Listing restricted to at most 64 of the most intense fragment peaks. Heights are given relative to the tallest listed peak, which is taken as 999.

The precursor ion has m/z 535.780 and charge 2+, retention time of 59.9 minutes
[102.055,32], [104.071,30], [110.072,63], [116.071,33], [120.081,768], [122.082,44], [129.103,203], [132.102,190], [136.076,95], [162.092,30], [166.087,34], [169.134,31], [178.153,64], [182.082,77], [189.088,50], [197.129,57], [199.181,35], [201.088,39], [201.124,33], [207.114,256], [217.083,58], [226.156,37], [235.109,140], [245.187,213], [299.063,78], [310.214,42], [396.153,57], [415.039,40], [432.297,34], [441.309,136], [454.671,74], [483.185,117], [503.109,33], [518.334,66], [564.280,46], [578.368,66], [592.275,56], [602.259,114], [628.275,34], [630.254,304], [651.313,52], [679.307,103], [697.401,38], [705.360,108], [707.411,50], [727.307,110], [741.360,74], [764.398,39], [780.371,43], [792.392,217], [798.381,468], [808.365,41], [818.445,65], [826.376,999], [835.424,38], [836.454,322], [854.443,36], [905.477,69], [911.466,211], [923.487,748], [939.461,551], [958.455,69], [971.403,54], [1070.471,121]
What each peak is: 102.055 [immonium E] | 110.072 [immonium H] | 120.081 [immonium F] | 132.102 [y1+] | 169.134 [internal PV-CO] | 189.088 [internal SE-CO] | 197.129 [internal PV] | 207.114 [a2+] | 217.083 [internal SE] | 235.109 [b2+] | 245.187 [y2+] | 310.214 [internal PVL] | 396.153 [internal EEH] | 441.309 [y4+] | 483.185 [internal SEEH] | 578.368 [y5+] | 602.259 [a5+] | 630.254 [b5+] | 707.411 [y6+] | 727.307 [b6+] | 798.381 [a7+] | 808.365 [b7-H2O+] | 818.445 [y7-H2O+] | 826.376 [b7+] | 836.454 [y7+] | 905.477 [y8-H2O+] | 911.466 [a8+] | 923.487 [y8+] | 939.461 [b8+]
Sequences that fit:
- FSEEHPVLL, probability 99%
Formula: C50H75N11O15 | Calculated monoisotopic mass: 1069.5444 Da | Bonds covered: 8 of 8 | Measured neutral mass: 1069.545 Da | Residues whose order the peaks leave open: none

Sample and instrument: Species sampled: Homo sapiens. Sample conditions: strain: HCT116; material: colon cancer cells. The peptides were analyzed without enzymatic digestion. Instrument | Orbitrap Fusion Lumos.